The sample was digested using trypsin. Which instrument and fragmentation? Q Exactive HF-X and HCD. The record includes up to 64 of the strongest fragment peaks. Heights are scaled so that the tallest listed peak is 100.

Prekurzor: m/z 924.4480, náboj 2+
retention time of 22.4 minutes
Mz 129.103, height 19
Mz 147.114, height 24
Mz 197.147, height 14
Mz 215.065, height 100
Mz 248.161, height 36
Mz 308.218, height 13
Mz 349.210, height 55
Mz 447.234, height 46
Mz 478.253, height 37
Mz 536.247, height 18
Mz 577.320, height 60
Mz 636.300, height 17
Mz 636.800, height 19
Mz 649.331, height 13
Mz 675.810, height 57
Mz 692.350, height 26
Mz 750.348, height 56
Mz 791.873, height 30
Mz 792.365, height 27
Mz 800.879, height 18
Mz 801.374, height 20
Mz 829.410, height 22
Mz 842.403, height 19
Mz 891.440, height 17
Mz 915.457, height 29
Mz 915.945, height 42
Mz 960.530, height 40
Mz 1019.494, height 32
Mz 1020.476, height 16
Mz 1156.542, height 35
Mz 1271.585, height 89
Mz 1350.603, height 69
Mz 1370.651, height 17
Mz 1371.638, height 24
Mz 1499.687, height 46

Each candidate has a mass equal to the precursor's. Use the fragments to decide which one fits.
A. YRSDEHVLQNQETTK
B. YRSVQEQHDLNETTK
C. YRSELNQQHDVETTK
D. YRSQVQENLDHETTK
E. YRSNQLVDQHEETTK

Select C (YRSELNQQHDVETTK).

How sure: very high, 99%
Annotation: 1271.585 b10; 577.320 y5; 750.348 b12++; 349.210 y3; 1499.687 b12; 915.945 parent-NH3++; 478.253 y4; 248.161 y2; 1156.542 b9; 1019.494 b8; 791.873 b13-H2O++; 915.457 parent-H2O++; 792.365 b13-NH3++; 692.350 y6; 147.114 y1; 829.410 y7; 801.374 b13++ isotope; 129.103 y1-H2O; 636.800 b10++ isotope; 842.403 b14-H2O++; 536.247 b4; 800.879 b13++; 636.300 b10++; 1370.651 b11; 891.440 b7; 649.331 b5